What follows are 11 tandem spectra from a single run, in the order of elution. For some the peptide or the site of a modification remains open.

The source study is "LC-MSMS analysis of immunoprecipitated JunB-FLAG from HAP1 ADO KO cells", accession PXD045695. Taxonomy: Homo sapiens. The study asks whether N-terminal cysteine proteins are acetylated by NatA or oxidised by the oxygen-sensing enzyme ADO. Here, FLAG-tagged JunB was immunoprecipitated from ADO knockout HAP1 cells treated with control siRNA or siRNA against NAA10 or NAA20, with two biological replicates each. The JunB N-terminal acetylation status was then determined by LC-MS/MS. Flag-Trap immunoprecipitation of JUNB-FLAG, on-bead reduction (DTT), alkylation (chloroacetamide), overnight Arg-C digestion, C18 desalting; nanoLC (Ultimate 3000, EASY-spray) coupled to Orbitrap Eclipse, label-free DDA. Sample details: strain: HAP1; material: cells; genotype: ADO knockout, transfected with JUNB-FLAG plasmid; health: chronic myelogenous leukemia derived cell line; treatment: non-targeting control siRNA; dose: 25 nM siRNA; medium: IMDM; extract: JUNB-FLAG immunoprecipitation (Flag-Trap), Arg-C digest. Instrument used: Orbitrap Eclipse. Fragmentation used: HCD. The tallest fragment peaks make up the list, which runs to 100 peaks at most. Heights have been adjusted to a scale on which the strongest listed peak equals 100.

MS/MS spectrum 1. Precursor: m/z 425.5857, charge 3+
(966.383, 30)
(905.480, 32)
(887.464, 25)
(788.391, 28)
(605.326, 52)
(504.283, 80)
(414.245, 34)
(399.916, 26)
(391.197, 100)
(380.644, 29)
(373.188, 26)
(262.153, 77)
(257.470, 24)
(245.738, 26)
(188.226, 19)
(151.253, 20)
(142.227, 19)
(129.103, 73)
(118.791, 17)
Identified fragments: y2+ 262.15, y3+ 391.20, y4+ 504.28, y5+ 605.33, y8+ 905.48, y3-H2O+ 373.19, y7-H2O+ 788.39, y8-H2O+ 887.46
Top hit: KIKVSNTLESR
Probability correct: 99%
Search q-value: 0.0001
Species: Homo sapiens

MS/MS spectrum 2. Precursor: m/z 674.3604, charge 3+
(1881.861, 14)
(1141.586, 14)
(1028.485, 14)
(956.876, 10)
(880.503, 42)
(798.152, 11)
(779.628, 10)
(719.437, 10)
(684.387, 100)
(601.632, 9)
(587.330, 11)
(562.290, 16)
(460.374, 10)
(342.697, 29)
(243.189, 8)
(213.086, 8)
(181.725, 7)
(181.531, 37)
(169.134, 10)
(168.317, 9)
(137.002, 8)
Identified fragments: y5+ 587.33, y6+ 684.39, y6++ 342.70, y8+ 880.50, b11+ 1141.59, b11-H2O++ 562.29
Top hit: LPSKELPDSSSPVPANNIR
Probability correct: 60%

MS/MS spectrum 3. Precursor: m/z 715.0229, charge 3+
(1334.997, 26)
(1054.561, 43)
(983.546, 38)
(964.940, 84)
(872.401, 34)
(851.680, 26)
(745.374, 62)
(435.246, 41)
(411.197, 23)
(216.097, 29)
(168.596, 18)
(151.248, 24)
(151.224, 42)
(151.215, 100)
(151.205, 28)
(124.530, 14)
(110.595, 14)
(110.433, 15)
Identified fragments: y7++ 435.25, y9+ 983.55, y10+ 1054.56, b7+ 745.37
Top hit: SGMREALSQEAGGPEVQQLR
Probability correct: 60%

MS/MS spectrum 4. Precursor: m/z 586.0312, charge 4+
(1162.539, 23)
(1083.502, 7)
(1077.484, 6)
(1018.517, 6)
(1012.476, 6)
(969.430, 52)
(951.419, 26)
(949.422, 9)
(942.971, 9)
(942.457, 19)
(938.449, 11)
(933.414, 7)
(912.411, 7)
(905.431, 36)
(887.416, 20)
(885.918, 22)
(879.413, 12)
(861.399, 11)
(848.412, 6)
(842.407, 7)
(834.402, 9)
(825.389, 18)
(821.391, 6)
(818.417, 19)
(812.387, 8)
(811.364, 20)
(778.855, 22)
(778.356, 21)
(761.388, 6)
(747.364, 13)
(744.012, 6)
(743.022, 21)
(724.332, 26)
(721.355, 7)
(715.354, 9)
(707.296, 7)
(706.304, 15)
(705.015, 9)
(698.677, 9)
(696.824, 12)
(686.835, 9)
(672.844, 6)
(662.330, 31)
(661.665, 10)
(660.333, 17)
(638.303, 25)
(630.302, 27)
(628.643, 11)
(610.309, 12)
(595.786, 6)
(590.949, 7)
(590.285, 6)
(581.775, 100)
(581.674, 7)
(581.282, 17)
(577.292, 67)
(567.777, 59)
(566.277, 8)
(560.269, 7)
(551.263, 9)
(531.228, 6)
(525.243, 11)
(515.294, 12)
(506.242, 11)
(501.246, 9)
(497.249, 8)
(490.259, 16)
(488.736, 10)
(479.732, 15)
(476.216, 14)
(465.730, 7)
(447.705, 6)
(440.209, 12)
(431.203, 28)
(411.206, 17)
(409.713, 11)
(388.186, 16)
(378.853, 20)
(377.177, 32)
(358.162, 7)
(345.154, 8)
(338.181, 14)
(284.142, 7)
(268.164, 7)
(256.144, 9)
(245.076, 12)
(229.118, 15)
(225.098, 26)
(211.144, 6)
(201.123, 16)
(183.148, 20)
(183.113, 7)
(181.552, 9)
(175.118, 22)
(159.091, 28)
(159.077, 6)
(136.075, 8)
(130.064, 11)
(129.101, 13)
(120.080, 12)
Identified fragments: y1+ 175.12, y3+ 377.18, y4+ 490.26, y5+ 577.29, y6+ 724.33, y7+ 811.36, y8+ 912.41, y9+ 969.43, y11++ 590.29, b2+ 225.10, b3+ 338.18, b4+ 501.25, b5+ 638.30, b8+ 879.41, b8++ 440.21, b9++ 488.74, b10+ 1162.54, b10++ 581.78, b10+++ 388.19, b11++ 630.30, b12++ 686.84, b13++ 715.35, y5-NH3+ 560.27, y6-CH4SO+ 660.33, y6-NH3+ 707.30, y7-CH4SO+ 747.36, y8-CH4SO+ 848.41, y8-H2O++ 447.71, y9-CH4SO+ 905.43, y9-H2O+ 951.42, y9-H2O++ 476.22, y10-CH4SO+ 1018.52, y11-H2O++ 581.28, b8-H2O+ 861.40, b8-H2O++ 431.20, b9-H2O++ 479.73, a5+ 610.31, int GT 159.08, int SL-H2O 183.11, int PI-CO 183.15, int SL 201.12, int PI 211.14, int PW-CO 256.14, int PIG 268.16, int PW 284.14, int PGSPW 525.24, imm Y 136.08, imm W 159.09
Top hit: SHLYHPGSPWPIGTSM[Oxidation]SLSDR
Probability correct: 99%
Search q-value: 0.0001
Species: Homo sapiens

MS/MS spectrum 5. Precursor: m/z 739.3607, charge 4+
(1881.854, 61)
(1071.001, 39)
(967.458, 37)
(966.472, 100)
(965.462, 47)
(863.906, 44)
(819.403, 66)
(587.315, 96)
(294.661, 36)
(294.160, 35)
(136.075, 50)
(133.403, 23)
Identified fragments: y5+ 587.32, y5++ 294.16, y17++ 863.91, b7+ 819.40, b8+ 966.47, imm Y 136.08
Top hit: RLEEYGAFYVGGSKASPDPDLDPDLSR
Probability correct: 60%

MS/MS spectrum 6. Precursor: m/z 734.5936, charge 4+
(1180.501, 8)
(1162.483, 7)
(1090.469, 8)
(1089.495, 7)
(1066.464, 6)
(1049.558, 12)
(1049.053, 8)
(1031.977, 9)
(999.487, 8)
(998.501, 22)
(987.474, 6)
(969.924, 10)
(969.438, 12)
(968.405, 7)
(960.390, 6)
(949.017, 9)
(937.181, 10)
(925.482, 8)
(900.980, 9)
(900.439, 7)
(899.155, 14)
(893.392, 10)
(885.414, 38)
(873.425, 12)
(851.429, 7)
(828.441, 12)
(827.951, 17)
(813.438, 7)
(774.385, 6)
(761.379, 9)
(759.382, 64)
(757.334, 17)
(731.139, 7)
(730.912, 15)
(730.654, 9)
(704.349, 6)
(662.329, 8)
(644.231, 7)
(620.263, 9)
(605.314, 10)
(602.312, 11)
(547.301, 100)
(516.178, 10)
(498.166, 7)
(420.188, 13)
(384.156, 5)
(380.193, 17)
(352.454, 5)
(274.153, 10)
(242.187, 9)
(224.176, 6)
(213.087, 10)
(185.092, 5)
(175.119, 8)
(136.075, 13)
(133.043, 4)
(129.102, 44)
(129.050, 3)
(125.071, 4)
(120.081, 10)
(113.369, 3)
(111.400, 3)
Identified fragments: y1+ 175.12, y4+ 547.30, y4++ 274.15, y5+ 662.33, y6+ 759.38, y6++ 380.19, y7+ 873.43, y8+ 987.47, y15++ 969.44, b2+ 242.19, b8+ 885.41, b9+ 998.50, b14++ 851.43, b17++ 1031.98, b2-H2O+ 224.18, b13-NH3++ 761.38, int PD-CO 185.09, int PD 213.09, int PDGMD 516.18, imm F 120.08, imm C(cam) 133.04, imm Y 136.08
Top hit: KLPDGMDQLPEKWYC[Carbamidomethyl]SNNPDPQFR
Probability correct: 90%
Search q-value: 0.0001
Species: Homo sapiens

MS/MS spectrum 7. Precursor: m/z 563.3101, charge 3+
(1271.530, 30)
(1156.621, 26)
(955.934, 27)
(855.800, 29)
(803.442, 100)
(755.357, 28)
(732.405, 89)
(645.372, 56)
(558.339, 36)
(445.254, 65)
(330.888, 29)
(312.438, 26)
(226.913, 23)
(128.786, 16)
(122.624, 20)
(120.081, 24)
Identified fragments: y4+ 445.25, y5+ 558.34, y6+ 645.37, y7+ 732.41, y8+ 803.44
Top hit: QC[Carbamidomethyl]LEKLLASSINGVR
Probability correct: 90%
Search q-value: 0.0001
Species: Homo sapiens

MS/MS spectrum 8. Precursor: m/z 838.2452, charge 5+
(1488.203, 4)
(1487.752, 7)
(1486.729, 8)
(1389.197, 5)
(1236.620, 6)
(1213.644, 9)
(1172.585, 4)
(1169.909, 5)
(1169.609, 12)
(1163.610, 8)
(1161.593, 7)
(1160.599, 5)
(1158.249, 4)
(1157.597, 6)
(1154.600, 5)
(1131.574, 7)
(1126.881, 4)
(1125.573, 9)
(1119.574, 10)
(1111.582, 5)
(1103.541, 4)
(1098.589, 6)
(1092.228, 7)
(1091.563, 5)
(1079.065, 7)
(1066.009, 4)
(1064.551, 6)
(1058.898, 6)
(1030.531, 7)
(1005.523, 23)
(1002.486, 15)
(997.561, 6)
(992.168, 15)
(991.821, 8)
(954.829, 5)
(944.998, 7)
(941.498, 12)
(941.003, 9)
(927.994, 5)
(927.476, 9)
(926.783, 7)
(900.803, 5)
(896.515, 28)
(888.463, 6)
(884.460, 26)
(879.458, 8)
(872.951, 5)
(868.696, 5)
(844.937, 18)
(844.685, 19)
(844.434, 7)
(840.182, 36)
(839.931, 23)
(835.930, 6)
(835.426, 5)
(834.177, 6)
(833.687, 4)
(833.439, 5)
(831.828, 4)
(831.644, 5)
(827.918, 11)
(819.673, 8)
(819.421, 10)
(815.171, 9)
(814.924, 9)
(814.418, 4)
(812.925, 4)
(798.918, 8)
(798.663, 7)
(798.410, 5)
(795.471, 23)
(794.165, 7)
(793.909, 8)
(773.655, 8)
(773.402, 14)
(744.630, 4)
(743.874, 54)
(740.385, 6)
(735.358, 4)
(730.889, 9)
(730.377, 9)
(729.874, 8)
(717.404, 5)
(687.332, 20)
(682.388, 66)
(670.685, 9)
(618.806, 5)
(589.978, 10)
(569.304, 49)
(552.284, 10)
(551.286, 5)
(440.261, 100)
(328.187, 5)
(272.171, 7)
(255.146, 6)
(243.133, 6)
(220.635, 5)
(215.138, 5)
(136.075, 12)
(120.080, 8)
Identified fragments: y2+ 272.17, y4+ 440.26, y4++ 220.64, y5+ 569.30, y6+ 682.39, y7+ 795.47, y8+ 896.52, y9+ 997.56, y11+ 1213.64, y29+++ 1157.60, b6+ 717.40, b10++ 618.81, b11++ 687.33, b12+ 1486.73, b12++ 743.87, b14++ 827.92, b14+++ 552.28, b15++ 884.46, b15+++ 589.98, b16++ 941.00, b17++ 1005.52, b17+++ 670.69, b18++ 1079.07, b19++ 1160.60, b25+++ 1030.53, b28+++ 1131.57, y2-NH3+ 255.15, y5-H2O+ 551.29, b12-NH3++ 735.36, int TL 215.14, int LE 243.13, imm F 120.08, imm Y 136.08, b16++ M+1 941.50
Top hit: RFKIGDQEFDHLPALLEFYKIHYLDTTTLIEPAPR
Probability correct: 99%
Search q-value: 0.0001
Species: Homo sapiens

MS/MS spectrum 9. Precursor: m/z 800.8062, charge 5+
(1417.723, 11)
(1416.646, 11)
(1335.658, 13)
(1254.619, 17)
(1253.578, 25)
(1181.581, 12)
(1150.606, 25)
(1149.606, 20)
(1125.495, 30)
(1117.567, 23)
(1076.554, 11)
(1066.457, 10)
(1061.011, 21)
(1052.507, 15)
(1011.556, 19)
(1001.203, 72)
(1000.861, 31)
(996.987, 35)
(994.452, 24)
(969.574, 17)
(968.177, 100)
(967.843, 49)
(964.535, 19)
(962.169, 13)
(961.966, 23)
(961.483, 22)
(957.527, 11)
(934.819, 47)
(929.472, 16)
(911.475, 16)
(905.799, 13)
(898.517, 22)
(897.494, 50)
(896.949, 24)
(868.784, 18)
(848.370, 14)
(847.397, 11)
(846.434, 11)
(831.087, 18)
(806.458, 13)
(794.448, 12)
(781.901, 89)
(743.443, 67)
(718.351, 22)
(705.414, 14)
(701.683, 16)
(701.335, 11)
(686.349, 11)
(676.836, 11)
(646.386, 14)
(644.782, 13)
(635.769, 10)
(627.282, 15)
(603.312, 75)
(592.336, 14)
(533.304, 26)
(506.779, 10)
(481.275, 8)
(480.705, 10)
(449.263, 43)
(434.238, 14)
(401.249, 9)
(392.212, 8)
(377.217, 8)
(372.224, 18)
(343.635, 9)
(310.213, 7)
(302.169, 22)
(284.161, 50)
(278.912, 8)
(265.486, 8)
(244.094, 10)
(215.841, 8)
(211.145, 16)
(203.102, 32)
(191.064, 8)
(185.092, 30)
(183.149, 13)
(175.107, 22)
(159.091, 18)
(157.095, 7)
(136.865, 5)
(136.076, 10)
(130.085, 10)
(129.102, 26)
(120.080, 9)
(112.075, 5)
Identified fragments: y3+ 377.22, y4+ 434.24, y5+ 533.30, y6+ 646.39, y7+ 743.44, y7++ 372.22, y9++ 449.26, y10+ 1011.56, y18++ 957.53, b11++ 644.78, b12++ 701.34, b23++ 1335.66, y12-NH3+ 1150.61, b11-H2O++ 635.77, imm Y 136.08
Top hit: QEDKDDLDVTELTNEDLLDQLVKYGVNPGPIVGTTR
Probability correct: 90%
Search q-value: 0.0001
Species: Homo sapiens
Likely also present: TTVVAQLKQLQAETEPIVKMFEDPETTR (4+), giving b2+ 203.10, b3+ 302.17, y5+ 603.31, b9+ 969.57, y8+ 994.45, y9+ 1125.50, y10+ 1253.58

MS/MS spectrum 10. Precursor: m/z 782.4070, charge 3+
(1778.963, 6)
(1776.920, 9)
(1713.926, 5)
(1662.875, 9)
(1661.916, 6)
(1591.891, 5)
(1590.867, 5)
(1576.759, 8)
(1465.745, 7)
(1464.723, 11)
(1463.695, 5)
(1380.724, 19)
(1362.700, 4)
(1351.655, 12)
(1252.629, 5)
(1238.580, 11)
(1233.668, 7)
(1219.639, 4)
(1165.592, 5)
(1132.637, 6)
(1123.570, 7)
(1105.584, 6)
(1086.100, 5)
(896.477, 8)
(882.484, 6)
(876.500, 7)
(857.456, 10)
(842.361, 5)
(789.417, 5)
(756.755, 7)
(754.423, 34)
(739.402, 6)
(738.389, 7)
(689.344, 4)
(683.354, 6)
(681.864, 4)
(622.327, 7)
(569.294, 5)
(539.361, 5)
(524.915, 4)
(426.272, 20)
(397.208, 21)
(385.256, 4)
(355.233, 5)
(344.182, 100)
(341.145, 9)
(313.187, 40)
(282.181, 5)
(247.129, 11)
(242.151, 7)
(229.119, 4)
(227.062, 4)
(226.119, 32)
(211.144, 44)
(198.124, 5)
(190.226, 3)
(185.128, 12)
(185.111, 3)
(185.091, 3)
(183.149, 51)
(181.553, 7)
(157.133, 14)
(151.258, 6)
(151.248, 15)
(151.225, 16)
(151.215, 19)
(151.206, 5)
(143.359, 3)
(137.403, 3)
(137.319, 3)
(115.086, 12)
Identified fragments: y2+ 247.13, y3+ 344.18, y5+ 569.29, b2+ 185.13, b3+ 313.19, b4+ 426.27, b5+ 539.36, b8+ 882.48, b10+ 1132.64, b12+ 1380.72, b14+ 1590.87, b16+ 1776.92, y2-H2O+ 229.12, b12-H2O+ 1362.70, b12-H2O++ 681.86, a2+ 157.13, int PIA 282.18, int DPQ 341.15, int LQL 355.23, int PIAD 397.21
Top hit: ALQLLDEVLHTM[Oxidation]PIADPQPLD
Probability correct: 99%
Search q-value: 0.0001
Species: Homo sapiens

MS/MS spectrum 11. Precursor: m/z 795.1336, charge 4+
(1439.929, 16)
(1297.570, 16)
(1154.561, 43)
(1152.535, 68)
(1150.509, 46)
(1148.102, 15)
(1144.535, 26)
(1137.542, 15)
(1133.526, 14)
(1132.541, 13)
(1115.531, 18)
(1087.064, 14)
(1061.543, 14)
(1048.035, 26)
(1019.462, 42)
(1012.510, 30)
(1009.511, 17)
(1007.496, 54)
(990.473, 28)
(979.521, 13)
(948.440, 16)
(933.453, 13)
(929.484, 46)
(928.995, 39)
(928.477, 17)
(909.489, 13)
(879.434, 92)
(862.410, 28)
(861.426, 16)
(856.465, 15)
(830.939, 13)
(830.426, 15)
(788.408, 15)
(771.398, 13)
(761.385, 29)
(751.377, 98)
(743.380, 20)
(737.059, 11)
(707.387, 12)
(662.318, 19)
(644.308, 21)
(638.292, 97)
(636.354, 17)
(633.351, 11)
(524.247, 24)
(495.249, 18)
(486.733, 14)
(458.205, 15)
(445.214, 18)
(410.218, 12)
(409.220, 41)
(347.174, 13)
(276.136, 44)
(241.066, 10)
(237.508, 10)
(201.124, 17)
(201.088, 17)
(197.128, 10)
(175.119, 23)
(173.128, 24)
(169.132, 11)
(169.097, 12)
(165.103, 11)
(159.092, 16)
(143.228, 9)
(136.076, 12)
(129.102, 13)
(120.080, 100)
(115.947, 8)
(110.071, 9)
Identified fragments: y1+ 175.12, y3+ 409.22, y4+ 524.25, y5+ 638.29, y6+ 751.38, y7+ 879.43, y8+ 1007.50, y9+ 1154.56, y19++ 1152.54, b2+ 201.09, b6+ 662.32, b7+ 761.39, y7-H2O+ 861.43, y7-NH3+ 862.41, y8-NH3+ 990.47, y8-H2O++ 495.25, y9-NH3+ 1137.54, b4-H2O+ 458.21, b6-H2O+ 644.31, b7-H2O+ 743.38, b8-H2O+ 856.47, int PA 169.10, int FQ 276.14, int AFQ 347.17, imm F 120.08
Top hit: EAFQSVVLPAFEKSC[Carbamidomethyl]QAMFQQINDSFR
Probability correct: 90%
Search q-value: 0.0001
Species: Homo sapiens